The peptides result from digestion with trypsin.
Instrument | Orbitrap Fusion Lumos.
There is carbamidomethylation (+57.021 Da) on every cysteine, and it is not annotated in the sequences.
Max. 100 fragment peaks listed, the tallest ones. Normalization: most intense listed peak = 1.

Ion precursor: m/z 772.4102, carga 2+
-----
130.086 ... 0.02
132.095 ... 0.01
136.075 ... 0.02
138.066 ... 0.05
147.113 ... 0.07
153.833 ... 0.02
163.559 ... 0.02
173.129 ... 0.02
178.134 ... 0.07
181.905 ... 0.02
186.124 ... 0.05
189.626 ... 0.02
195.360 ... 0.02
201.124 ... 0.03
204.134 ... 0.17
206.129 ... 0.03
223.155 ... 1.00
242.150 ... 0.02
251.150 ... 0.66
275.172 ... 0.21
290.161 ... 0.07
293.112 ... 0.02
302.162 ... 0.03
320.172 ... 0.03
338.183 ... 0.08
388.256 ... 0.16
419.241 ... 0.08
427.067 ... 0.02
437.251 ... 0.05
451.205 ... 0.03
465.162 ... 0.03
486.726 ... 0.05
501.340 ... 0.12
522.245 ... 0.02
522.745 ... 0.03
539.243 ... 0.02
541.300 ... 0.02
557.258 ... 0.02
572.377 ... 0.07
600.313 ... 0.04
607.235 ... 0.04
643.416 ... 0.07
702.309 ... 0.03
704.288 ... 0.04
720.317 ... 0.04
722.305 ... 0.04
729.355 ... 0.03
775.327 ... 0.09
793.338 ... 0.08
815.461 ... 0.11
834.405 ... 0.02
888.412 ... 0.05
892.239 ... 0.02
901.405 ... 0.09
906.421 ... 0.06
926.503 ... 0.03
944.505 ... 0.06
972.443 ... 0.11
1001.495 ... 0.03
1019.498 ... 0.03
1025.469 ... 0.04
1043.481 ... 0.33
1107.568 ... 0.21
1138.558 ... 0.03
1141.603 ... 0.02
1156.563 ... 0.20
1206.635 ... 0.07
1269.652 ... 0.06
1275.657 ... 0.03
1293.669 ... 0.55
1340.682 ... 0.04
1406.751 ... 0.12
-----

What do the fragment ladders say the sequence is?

The neutral mass is 1542.806 Da for the 2+ precursor at m/z 772.4102.

y-ion ladder, read starting at the C-terminus, from H2O plus a proton (19.018):
y1 147.113: +128.095 = K
y2 204.134: +57.021 = G
y3 275.172: +71.038 = A
y4 388.256: +113.084 = L/I
y5 501.340: +113.084 = L/I
y6 572.377: +71.037 = A
y7 643.416: +71.039 = A
y9 815.461: +172.045 = a gap that fits D + G (order open)
y10 944.505: +129.044 = E
y11 1107.568: +163.063 = Y
y12 1206.635: +99.067 = V
y13 1293.669: +87.034 = S
y14 1406.751: +113.082 = L/I
Final y -> MH+: 137.06 = H

With a proton (1.007) as the starting point, the b ladder from the N-terminus reads:
b2 251.150: +250.143 = a gap that fits H + L/I (order open)
b3 338.183: +87.033 = S
b4 437.251: +99.068 = V
b5 600.313: +163.062 = Y
b6 729.355: +129.042 = E
b8 901.405: +172.050 = a gap that fits D + G (order open)
b9 972.443: +71.038 = A
b10 1043.481: +71.038 = A
b11 1156.563: +113.082 = L/I
b12 1269.652: +113.089 = L/I
b13 1340.682: +71.030 = A
Whole peptide (MH+, less water) minus the last b ion: 185.12 = a gap that fits G + K (order open)

Partial sequence: HLSVYE<gap 172.050>AALLAGK. Mass does not tell L from I, so L stands for either.

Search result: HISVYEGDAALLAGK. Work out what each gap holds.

172.050 Da is GD, whose residues add up to 172.048.
The whole peptide comes to 1542.804 Da, against 1542.806 measured.

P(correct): 99%
What each peak is:
| m/z | ion |
|---|---|
| 130.086 | y1-NH3 |
| 136.075 | immonium Y |
| 147.113 | y1 |
| 173.129 | int(IS-CO) |
| 186.124 | y2-H2O |
| 201.124 | int(IS) |
| 204.134 | y2 |
| 223.155 | a2 |
| 242.150 | int(LAG) |
| 251.150 | b2 |
| 275.172 | y3 |
| 293.112 | int(YE) |
| 320.172 | b3-H2O |
| 338.183 | b3 |
| 388.256 | y4 |
| 419.241 | b4-H2O |
| 437.251 | b4 |
| 451.205 | b8++ |
| 465.162 | int(YEGD) |
| 486.726 | b9++ |
| 501.340 | y5 |
| 522.245 | b10++ |
| 572.377 | y6 |
| 600.313 | b5 |
| 643.416 | y7 |
| 729.355 | b6 |
| 815.461 | y9 |
| 901.405 | b8 |
| 926.503 | y10-H2O |
| 944.505 | y10 |
| 972.443 | b9 |
| 1025.469 | b10-H2O |
| 1043.481 | b10 |
| 1107.568 | y11 |
| 1138.558 | b11-H2O |
| 1156.563 | b11 |
| 1206.635 | y12 |
| 1269.652 | b12 |
| 1275.657 | y13-H2O |
| 1293.669 | y13 |
| 1340.682 | b13 |
| 1406.751 | y14 |